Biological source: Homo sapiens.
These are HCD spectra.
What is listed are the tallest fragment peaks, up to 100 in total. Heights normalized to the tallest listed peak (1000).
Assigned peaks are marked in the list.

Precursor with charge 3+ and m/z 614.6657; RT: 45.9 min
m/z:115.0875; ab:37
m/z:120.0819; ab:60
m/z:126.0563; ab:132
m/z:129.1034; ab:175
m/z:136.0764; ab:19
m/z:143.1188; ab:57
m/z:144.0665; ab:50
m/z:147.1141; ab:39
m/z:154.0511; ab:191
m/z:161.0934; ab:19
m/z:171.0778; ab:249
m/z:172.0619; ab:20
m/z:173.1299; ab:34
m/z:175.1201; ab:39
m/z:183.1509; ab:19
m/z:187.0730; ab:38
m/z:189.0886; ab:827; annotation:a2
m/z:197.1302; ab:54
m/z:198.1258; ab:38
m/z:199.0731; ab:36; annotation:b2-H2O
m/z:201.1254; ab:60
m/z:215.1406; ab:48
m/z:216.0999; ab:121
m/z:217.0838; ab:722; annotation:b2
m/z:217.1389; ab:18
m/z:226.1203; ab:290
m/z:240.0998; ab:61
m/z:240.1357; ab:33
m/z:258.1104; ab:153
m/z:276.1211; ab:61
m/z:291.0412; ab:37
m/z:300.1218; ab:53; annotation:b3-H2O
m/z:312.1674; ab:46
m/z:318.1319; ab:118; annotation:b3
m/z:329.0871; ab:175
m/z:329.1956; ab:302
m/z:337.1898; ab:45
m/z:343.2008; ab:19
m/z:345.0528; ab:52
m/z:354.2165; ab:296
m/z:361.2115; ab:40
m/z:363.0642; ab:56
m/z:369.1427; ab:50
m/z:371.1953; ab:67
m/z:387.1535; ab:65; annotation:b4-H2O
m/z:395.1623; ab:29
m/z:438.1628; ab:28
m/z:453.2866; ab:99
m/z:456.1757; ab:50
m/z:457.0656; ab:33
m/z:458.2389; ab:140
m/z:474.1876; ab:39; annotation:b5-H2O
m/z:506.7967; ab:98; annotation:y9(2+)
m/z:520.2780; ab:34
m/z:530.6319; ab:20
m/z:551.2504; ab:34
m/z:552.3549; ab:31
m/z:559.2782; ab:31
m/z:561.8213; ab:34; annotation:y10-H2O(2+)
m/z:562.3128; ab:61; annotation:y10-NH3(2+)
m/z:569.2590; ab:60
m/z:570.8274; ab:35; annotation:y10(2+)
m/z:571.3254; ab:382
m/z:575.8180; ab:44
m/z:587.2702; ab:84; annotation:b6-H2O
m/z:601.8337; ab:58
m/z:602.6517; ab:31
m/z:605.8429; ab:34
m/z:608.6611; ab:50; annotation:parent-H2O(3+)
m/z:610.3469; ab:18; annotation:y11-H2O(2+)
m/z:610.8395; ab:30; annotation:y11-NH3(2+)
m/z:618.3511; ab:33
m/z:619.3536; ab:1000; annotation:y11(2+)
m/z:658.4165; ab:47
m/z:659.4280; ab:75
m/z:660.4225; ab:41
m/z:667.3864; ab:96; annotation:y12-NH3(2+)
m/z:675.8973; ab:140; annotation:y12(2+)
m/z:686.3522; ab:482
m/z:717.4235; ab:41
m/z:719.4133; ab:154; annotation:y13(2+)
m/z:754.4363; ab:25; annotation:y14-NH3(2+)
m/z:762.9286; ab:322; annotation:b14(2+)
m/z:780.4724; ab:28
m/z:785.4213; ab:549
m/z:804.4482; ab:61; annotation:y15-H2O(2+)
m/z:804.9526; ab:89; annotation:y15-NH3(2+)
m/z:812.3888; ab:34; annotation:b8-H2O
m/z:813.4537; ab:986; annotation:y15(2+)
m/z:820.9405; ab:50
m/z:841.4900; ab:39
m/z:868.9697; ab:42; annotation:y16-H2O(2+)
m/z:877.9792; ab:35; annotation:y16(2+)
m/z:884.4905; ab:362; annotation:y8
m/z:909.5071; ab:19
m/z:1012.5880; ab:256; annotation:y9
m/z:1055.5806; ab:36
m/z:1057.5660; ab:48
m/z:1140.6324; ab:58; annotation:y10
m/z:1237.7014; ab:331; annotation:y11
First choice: SETSSLPQKDLKIPGLE - 90%
Modifications: none; Chemical formula: C80H136N20O29; Calculated mass: 1840.9782 Da; Precursor error: -1.6 ppm; Intensity explained: 51%; Protein match: Cilia- and flagella-associated protein 36 (CFAP36, Q96G28)